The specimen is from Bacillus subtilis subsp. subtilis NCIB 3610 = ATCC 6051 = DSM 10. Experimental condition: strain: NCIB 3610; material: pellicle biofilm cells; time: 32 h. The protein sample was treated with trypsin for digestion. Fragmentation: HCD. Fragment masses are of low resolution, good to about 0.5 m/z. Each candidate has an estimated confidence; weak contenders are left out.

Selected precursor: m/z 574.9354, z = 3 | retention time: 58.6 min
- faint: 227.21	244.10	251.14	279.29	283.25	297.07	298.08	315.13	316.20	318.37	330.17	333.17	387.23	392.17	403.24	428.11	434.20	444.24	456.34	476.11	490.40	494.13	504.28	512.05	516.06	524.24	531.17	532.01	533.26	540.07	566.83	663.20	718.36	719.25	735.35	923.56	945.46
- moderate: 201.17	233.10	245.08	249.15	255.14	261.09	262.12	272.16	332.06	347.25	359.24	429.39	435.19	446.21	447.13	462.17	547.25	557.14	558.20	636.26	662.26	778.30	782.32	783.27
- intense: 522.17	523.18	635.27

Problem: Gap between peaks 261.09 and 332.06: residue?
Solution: Observed 70.97, residue mass 71.04, matched to alanine (A).

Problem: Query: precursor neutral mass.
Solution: Neutral mass = 3 × (m/z − 1.00728) = 1721.784 Da.

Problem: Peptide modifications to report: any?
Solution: No modification to report.

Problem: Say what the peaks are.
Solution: 261.09 b2 | 272.16 y2 | 332.06 b3 | 435.19 y3 | 522.17 y4 | 635.27 y5 | 636.26 y5 13C | 778.30 b7 | 782.32 y6 | 945.46 y7

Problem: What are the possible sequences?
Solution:
1) MEAMSLDYFLSYPR: very high

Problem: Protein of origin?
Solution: NAD-dependent protein deacetylase (cobB, O07595), residues 45 to 58.